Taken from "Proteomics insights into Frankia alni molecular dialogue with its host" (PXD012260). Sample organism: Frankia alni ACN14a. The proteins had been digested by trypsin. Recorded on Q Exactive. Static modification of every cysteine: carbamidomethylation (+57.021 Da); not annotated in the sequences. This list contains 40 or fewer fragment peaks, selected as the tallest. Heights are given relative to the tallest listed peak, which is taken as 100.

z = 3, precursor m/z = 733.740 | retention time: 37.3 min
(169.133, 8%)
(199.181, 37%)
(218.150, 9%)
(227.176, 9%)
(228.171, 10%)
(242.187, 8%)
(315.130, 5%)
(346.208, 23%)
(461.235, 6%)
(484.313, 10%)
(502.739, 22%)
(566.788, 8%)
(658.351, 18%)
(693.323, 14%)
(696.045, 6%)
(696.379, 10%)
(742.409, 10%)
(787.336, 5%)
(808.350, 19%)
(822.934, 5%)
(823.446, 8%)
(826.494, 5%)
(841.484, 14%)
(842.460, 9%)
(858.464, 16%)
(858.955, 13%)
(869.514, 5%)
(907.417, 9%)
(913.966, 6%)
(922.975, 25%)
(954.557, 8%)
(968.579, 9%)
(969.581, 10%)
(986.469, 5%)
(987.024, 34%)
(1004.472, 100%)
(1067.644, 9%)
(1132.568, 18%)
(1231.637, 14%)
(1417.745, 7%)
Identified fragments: 169.133 is b3-H2O²⁺ | 199.181 is a2 | 218.150 is y2 | 227.176 is b2 | 228.171 is VK internal | 242.187 is LK internal | 315.130 is EAN internal | 346.208 is y4 | 461.235 is y5 | 484.313 is b4 | 502.739 is y10²⁺ | 566.788 is y11²⁺ | 658.351 is y19³⁺ | 693.323 is y7 | 696.045 is y20³⁺ | 696.379 is y20³⁺ 13C | 808.350 is y8 | 822.934 is y16²⁺ | 869.514 is b8 | 907.417 is y9 | 913.966 is y18-H2O²⁺ | 922.975 is y18²⁺ | 968.579 is b9 | 969.581 is b9 13C | 986.469 is y10-H2O | 987.024 is y19²⁺ | 1004.472 is y10 | 1067.644 is b10 | 1132.568 is y11 | 1231.637 is y12 | 1417.745 is y14
Interpretation: ILKEANLSVVKPVDTMDGAAK
Estimated confidence: firm, 99%
Mods: none
Chemical formula: C96H167N25O31S
Calculated mass: 2198.1981 Da
Share of listed intensity explained: 84%
Backbone bonds with an ion: 16 of 20
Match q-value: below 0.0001
Order not shown by the fragments: N6-L7, T15-M16, G18-A19, A20-K21